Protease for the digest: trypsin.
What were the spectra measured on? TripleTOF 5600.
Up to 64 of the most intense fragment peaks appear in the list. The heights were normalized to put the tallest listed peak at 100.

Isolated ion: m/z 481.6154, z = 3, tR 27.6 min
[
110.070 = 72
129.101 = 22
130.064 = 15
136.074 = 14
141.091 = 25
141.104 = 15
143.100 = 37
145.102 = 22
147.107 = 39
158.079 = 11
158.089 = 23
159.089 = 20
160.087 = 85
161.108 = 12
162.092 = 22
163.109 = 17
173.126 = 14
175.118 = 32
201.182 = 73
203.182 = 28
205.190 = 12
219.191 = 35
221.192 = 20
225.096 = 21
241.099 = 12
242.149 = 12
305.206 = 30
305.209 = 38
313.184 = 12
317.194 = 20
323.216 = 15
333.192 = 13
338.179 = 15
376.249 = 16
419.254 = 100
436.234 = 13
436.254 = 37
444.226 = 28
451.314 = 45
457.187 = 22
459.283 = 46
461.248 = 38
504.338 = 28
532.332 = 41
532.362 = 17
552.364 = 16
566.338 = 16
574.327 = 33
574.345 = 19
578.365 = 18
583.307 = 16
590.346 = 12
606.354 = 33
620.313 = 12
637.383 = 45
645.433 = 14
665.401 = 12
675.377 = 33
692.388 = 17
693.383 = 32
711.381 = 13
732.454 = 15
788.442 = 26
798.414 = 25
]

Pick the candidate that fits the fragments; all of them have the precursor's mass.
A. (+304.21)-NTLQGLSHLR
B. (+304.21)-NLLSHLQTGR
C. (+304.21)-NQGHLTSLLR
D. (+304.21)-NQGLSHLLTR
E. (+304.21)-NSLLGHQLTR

B: (+304.21)-NLLSHLQTGR. Ion matches (b and y): 2 for A, 11 for B, 2 for C, 2 for D and 4 for E.

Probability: 0.99
Peak annotations:
175.118 → y_1 +R
333.192 → y_3 +TG
461.248 → y_4 +Q
574.327 → y_5 +L
711.381 → y_6 +H
798.414 → y_7 +S
419.254 → b_1 +(+304.21)-N
532.332 → b_2 +L
645.433 → b_3 +L
732.454 → b_4 +S
606.354 → b_8(2+)
158.089 → y_1-NH3
444.226 → y_4-NH3
693.383 → y_6-H2O
504.338 → a_2
338.179 → int. LSH
110.070 → imm H
305.209 → intact tag